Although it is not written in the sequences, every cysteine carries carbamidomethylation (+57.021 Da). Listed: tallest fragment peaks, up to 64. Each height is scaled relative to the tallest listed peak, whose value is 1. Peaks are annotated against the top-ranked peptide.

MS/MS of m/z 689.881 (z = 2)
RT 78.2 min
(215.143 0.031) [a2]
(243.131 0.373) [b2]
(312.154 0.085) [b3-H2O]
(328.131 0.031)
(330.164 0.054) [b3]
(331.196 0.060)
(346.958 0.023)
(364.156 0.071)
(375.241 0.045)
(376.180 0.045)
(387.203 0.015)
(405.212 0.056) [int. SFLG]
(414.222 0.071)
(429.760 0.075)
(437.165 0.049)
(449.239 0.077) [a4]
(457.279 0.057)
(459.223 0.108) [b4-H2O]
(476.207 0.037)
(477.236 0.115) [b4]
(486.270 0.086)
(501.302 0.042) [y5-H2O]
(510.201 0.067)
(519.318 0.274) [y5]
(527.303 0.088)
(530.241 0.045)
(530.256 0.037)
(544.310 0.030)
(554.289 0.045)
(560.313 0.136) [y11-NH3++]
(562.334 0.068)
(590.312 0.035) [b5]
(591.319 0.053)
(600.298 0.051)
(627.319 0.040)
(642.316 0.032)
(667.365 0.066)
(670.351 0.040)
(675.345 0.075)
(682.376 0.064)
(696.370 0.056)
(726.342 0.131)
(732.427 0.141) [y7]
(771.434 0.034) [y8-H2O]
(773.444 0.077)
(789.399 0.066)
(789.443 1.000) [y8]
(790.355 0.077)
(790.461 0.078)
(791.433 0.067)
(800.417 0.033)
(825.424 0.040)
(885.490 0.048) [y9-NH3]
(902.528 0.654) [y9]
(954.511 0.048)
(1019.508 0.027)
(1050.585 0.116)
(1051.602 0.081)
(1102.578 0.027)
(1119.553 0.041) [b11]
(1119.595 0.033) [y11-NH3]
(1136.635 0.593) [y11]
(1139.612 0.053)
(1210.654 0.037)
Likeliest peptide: LESFLGNVGTTLK, confident
Modified residues: none | Molecular formula: C62H103N15O20 | Share of listed intensity explained: 61% | Bond coverage: 7 of 12 | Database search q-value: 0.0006 | Residues the ladder does not order: L1-E2, N7-V8, G9-T11, L12-K13

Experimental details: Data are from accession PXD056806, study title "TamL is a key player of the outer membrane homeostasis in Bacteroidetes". Species of origin: Flavobacterium johnsoniae. Sample details: medium: CYE medium. Protease used: trypsin. Mass spectrometer: timsTOF Pro.